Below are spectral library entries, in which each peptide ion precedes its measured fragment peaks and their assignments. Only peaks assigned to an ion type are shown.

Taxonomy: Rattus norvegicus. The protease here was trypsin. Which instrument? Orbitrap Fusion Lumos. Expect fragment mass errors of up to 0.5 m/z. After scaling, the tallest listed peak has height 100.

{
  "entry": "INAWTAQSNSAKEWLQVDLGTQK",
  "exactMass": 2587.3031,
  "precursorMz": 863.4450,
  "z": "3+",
  "data": [[546.4, 20, "y5"], [661.5, 53, "y6"], [760.5, 35, "y7"], [761.6, 21, "y7 M+1"], [785.7, 26, "b14-H2O++ or b7"], [794.7, 37, "b14++"], [888.6, 61, "y8"], [889.5, 29, "y8 M+1"], [902.7, 27, "y16++"], [915.2, 38, "b16++"], [955.8, 18, "b17-H2O++"], [964.8, 44, "b17++"], [966.8, 37, "y17++"], [1001.8, 56, "y9"], [1022.3, 30, "b18++"], [1052.9, 100, "y19++"], [1078.8, 22, "b19++"], [1107.0, 20, "b20++"], [1145.9, 75, "y20++"], [1181.5, 94, "y21++"], [1238.4, 19, "y22++"]]
}
Reliability: near certain

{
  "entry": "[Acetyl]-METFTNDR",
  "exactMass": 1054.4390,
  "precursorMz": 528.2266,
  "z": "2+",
  "data": [[290.2, 3, "y2"], [303.1, 4, "b2"], [404.2, 15, "b3 or y3"], [432.9, 9, "y7-H2O++"], [442.0, 22, "y7++"], [505.3, 29, "y4"], [506.3, 6, "y4 M+1"], [519.5, 100, "p-H2O++"], [533.3, 7, "b4-H2O"], [534.2, 3, "b4-H2O M+1"], [551.3, 10, "b4"], [552.4, 2, "b4 M+1"], [652.4, 14, "y5 or b5"], [753.4, 11, "y6"], [754.4, 5, "y6 M+1"], [882.5, 3, "y7"]]
}
Reliability: near certain

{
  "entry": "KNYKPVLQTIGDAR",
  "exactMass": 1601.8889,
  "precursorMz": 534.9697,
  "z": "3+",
  "data": [[246.2, 86, "y2"], [418.3, 18, "y4"], [422.4, 22, "b7++"], [516.3, 24, "b4-H2O"], [593.6, 10, "b10++"], [599.5, 12, "y11++"], [632.4, 28, "y6"], [679.4, 100, "b12++"], [738.2, 84, "y13++"]]
}
Reliability: near certain